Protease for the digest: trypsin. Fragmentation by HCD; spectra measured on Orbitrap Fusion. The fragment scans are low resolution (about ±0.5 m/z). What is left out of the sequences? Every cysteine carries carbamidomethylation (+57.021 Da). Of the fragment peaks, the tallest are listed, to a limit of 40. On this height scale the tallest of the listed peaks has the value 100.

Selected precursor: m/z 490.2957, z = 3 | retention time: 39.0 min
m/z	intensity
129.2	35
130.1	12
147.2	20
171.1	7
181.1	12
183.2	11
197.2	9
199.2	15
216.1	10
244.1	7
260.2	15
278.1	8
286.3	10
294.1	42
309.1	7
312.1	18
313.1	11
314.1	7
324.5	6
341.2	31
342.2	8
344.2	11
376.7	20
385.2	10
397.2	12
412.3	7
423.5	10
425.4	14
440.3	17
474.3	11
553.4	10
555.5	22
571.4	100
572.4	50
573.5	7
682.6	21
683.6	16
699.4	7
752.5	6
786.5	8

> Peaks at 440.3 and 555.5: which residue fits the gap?
Between the peaks lies a gap of 115.2, matching aspartate (D), for which the residue mass is 115.0.

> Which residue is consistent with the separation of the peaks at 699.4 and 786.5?
With a residue mass of 87.0, serine (S) matches the gap of 87.1.

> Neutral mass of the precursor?
1467.865 Da, found by subtracting 1.00728 from the m/z and multiplying the difference by 3.

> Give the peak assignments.
147.2 (y1) | 260.2 (y2) | 474.3 (y4) | 571.4 (y5) | 286.3 (y5++) | 699.4 (y6) | 786.5 (y7) | 341.2 (b3) | 171.1 (b3++) | 440.3 (b4) | 555.5 (b5) | 278.1 (b5++) | 129.2 (y1-H2O) | 553.4 (y5-H2O) | 752.5 (b7-H2O) | 412.3 (a4) | 572.4 (y5 isotope)

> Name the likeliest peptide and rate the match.
KIVVDQSQPTLIK (confidence 0.99)